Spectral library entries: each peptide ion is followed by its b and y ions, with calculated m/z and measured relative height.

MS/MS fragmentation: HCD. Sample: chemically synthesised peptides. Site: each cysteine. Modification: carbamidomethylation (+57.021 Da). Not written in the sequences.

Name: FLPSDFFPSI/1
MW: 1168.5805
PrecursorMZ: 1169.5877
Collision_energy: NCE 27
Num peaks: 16
219.13 80 y_2
261.16 80 b_2
316.19 999 y_3
358.21 30 b_3
445.24 60 b_4
463.26 769 y_4
560.27 130 b_5
610.32 30 y_5
707.34 629 b_6
725.35 20 y_6
812.38 10 y_7
854.41 919 b_7
909.44 919 y_8
951.46 40 b_8
1022.52 30 y_9
1038.49 50 b_9

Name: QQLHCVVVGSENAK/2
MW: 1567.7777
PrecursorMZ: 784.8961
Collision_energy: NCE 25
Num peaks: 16
257.12 230 b_2
332.19 180 y_3
600.30 559 y_11^2+
605.29 869 y_6
656.84 539 y_12^2+
667.30 230 b_5
704.36 709 y_7
711.84 150 b_13^2+
766.37 440 b_6
803.43 559 y_8
865.43 210 b_7
902.49 400 y_9
964.50 230 b_8
1062.52 999 y_10
1199.58 659 y_11
1312.67 210 y_12

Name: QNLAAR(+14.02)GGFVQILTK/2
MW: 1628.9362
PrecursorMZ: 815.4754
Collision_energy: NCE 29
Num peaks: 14
147.11 170 y_1
248.16 519 y_2
361.24 410 y_3
474.33 160 y_4
514.79 70 b_10^2+
578.81 999 b_11^2+
635.36 490 b_12^2+
691.90 160 b_13^2+
742.42 170 b_14^2+
1028.56 370 b_10
1156.62 340 b_11
1269.71 529 b_12
1382.79 509 b_13
1483.84 80 b_14

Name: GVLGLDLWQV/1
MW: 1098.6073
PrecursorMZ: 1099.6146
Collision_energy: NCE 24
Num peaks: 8
432.22 110 y_3
555.31 230 b_6
660.34 70 y_5
668.40 649 b_7
830.44 80 y_7
854.48 999 b_8
943.52 160 y_8
982.54 839 b_9

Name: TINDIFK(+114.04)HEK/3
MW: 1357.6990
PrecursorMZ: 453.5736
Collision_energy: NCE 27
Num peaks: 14
147.11 40 y_1
215.14 130 b_2
276.16 30 y_2
401.71 50 y_5^2+
413.21 70 y_3
444.21 10 b_4
458.26 120 y_6^2+
515.77 170 y_7^2+
572.79 999 y_8^2+
629.33 140 y_9^2+
655.35 90 y_4
802.42 260 y_5
915.50 70 y_6
1030.53 40 y_7

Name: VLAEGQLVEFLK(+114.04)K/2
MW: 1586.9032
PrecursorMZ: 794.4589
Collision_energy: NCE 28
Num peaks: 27
147.11 220 y_1
213.16 789 b_2
284.20 400 b_3
389.25 370 y_2
413.24 250 b_4
470.26 60 b_5
502.33 250 y_3
588.34 120 y_9^2+
598.32 290 b_6
649.40 390 y_4
652.86 200 y_10^2+
688.38 779 y_11^2+
711.40 290 b_7
744.92 360 y_12^2+
778.45 859 y_5
810.47 150 b_8
877.51 999 y_6
939.51 100 b_9
990.60 779 y_7
1086.58 80 b_10
1118.66 210 y_8
1175.68 959 y_9
1199.67 50 b_11
1304.72 430 y_10
1375.76 689 y_11
1441.80 70 b_12
1488.84 30 y_12

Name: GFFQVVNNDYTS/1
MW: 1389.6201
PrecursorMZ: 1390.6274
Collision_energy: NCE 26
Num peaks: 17
205.10 30 b_2
352.17 200 b_3
480.22 430 b_4
485.19 20 y_4
579.29 999 b_5
599.23 20 y_5
678.36 619 b_6
713.27 200 y_6
792.40 150 b_7
812.34 260 y_7
906.45 160 b_8
911.41 80 y_8
1021.47 240 b_9
1039.47 60 y_9
1184.54 130 b_10
1186.54 50 y_10
1285.58 100 b_11

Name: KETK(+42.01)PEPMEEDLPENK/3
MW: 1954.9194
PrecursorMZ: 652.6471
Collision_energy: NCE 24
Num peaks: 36
147.11 30 y_1
244.13 60 y_4^2+
258.14 30 b_2
261.16 100 y_2
265.15 20 b_4^2+
300.67 20 y_5^2+
313.68 40 b_5^2+
359.19 30 b_3
378.20 170 b_6^2+
390.20 30 y_3
422.71 20 y_7^2+
426.73 480 b_7^2+
487.25 949 y_4
492.25 90 b_8^2+
529.30 749 b_4
556.77 220 b_9^2+
600.34 250 y_5
601.27 999 y_10^2+
621.29 80 b_10^2+
626.35 30 b_5
678.80 250 b_11^2+
714.32 260 y_12^2+
715.36 380 y_6
735.35 120 b_12^2+
755.39 919 b_6
799.37 30 y_13^2+
844.40 450 y_7
848.39 20 b_14^2+
852.45 30 b_7
973.45 519 y_8
983.49 260 b_8
1104.49 130 y_9
1112.53 140 b_9
1201.54 280 y_10
1356.60 90 b_11
1469.68 10 b_12

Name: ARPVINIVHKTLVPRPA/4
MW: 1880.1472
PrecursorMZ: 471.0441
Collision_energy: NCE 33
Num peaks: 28
187.11 70 y_2
220.63 100 y_4^2+
228.15 40 b_2
269.18 10 b_5^2+
326.20 60 b_6^2+
343.21 30 y_3
382.74 20 b_7^2+
424.27 559 b_4
432.28 10 b_8^2+
440.26 999 y_4
500.81 50 b_9^2+
509.81 160 y_9^2+
537.35 170 b_5
539.33 90 y_5
559.35 90 y_10^2+
564.85 60 b_10^2+
615.38 70 b_11^2+
615.89 90 y_11^2+
651.39 280 b_6
652.41 150 y_6
671.92 40 b_12^2+
672.91 100 y_12^2+
753.46 160 y_7
764.48 60 b_7
863.55 40 b_8
881.56 100 y_8
1000.61 10 b_9
1018.62 30 y_9